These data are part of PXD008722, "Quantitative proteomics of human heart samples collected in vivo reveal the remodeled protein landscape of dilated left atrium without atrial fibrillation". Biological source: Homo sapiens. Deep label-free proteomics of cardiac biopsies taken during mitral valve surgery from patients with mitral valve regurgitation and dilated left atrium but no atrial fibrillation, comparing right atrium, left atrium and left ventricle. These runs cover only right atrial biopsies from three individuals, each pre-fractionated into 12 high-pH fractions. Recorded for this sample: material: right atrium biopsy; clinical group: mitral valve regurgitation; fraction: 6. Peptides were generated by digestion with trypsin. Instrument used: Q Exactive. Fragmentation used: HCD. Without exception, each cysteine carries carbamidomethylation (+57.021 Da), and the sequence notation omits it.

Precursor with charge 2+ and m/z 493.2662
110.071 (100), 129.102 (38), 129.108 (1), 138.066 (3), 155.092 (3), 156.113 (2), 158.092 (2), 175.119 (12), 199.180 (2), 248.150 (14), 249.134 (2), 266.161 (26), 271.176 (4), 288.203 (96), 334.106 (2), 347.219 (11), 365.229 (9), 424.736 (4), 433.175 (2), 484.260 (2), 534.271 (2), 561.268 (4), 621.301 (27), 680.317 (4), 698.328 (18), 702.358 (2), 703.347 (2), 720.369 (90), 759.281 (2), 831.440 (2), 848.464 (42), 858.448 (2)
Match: HKVSMDLR
Posterior probability: 99%
Modified residues: none
Formula: C41H72N14O12S
Cleavages seen: 6 of 7
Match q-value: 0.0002
Source protein: Troponin I, slow skeletal muscle (TNNI1, P19237)
Measured neutral mass: 984.518 Da
Order not fixed by the main ion series: M5-D6
Annotation:
mz,ion
175.119,y1
288.203,y2
534.271,y4
621.301,y5
720.369,y6
848.464,y7
424.736,y7²⁺
266.161,b2
365.229,b3
698.328,b6
158.092,y1-NH3
271.176,y2-NH3
702.358,y6-H2O
703.347,y6-NH3
831.440,y7-NH3
248.150,b2-H2O
249.134,b2-NH3
347.219,b3-H2O
680.317,b6-H2O
484.260,p-H2O²⁺
334.106,internal SMD
433.175,internal VSMD
110.071,immonium H